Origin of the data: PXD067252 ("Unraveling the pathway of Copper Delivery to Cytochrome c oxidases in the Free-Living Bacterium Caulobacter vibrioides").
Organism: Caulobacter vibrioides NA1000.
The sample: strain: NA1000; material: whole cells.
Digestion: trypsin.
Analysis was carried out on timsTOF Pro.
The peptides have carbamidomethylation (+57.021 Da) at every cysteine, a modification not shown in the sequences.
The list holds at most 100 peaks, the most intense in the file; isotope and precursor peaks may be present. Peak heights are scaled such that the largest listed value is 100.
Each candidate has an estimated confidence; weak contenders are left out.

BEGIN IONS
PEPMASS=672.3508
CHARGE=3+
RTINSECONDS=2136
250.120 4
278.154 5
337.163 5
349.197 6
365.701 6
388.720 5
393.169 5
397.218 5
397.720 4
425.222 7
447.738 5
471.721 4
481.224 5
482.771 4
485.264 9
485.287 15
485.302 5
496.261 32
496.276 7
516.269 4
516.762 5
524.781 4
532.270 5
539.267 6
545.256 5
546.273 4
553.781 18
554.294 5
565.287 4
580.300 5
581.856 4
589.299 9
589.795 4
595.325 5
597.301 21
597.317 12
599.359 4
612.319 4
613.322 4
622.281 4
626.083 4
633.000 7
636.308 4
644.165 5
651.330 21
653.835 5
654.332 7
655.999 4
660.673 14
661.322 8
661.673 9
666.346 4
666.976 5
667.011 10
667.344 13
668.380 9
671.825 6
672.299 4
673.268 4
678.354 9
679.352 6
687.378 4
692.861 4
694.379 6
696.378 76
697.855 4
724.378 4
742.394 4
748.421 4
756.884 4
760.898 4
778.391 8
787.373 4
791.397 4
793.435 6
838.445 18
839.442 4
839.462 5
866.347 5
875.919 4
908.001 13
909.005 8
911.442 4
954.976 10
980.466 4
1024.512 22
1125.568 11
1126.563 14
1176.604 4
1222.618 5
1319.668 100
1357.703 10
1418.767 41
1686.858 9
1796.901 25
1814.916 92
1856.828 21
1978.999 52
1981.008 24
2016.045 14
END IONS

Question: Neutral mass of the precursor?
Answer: The m/z less the proton mass (1.00728), all multiplied by 3, is 2014.031 Da.

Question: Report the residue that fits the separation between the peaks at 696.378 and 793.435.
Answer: Taking the difference yields 97.057, in agreement with proline (P), residue mass 97.053.

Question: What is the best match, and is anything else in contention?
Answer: TVQRPNPPTDAQLTAFMK
Conf.: high

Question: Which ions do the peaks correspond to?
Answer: 278.154 y2+; 397.218 b7++; 397.720 b7++ isotope; 425.222 y3+; 485.287 b4+; 496.261 y4+; 496.276 b9++; 553.781 b10++; 580.300 b11-H2O++; 589.299 b11++; 597.301 y5+; 622.281 internal PNPPTD; 651.330 y12-H2O++; 666.346 p-H2O+++; 668.380 a6+; 696.378 b6+; 756.884 y14-H2O++; 793.435 b7+; 838.445 y7+; 839.442 y7+ isotope; 1024.512 y9+; 1125.568 y10+; 1126.563 y10+ isotope; 1222.618 y11+; 1319.668 y12+; 1686.858 y15+; 1796.901 y16-H2O+; 1814.916 y16+